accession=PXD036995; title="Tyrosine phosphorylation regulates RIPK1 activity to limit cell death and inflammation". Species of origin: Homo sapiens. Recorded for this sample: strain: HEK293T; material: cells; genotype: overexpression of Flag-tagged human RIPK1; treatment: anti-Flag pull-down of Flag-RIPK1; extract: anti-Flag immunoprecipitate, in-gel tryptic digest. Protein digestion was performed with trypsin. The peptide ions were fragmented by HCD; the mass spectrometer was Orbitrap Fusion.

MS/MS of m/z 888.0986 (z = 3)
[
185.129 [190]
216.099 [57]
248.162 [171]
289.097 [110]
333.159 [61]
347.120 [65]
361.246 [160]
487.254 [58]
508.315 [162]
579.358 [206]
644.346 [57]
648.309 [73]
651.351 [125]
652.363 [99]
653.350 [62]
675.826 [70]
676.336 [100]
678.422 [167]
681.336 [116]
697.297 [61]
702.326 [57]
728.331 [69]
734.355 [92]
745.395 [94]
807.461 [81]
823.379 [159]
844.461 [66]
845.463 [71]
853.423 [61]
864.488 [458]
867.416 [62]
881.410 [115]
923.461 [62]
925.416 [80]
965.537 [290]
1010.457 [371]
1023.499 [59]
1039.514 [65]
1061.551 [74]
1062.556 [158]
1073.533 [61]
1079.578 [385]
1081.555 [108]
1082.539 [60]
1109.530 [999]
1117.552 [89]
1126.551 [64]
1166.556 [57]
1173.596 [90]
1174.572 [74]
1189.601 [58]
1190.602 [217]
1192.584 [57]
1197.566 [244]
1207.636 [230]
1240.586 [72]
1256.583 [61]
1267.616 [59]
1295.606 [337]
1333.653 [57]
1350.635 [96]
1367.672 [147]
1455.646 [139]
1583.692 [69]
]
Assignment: ALEDPAHFEVWC(cam)QNTGEVAFLTK
Assignment confidence: confident
Modifications: carbamidomethylation on C12
Precursor mass error: +7.7 ppm
Share of listed intensity explained: 72%
Cleavages seen: 17 of 22
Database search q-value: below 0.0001
Source protein: Probable proline--tRNA ligase, mitochondrial (PARS2, Q7L3T8)
Position in protein: 440-462
Organism: Homo sapiens
Observed mass: 2661.274 Da
Order taken from the database: A1-L2, E3-D4, P5-H7, T22-K23
Fragment matches:
y2+ 248.162
y3+ 361.246
y4+ 508.315
y5+ 579.358
y6+ 678.422
y7+ 807.461
y8+ 864.488
y9+ 965.537
y10+ 1079.578
y11+ 1207.636
y12+ 1367.672
y19++ 1117.552
b2+ 185.129
b7+ 734.355
b8+ 881.410
b9+ 1010.457
b10+ 1109.530
b11+ 1295.606
b11++ 648.309
b12+ 1455.646
b12++ 728.331
b13+ 1583.692
y10-H2O+ 1061.551
y10-NH3+ 1062.556
y11-NH3+ 1190.602
y12-NH3+ 1350.635
y12-NH3++ 675.826
y20-NH3++ 1166.556
a8+ 853.423
a11+ 1267.616
int(NT) 216.099
int(C(cam)Q) 289.097
int(WC(cam)) 347.120
int(PAHFEV) 681.336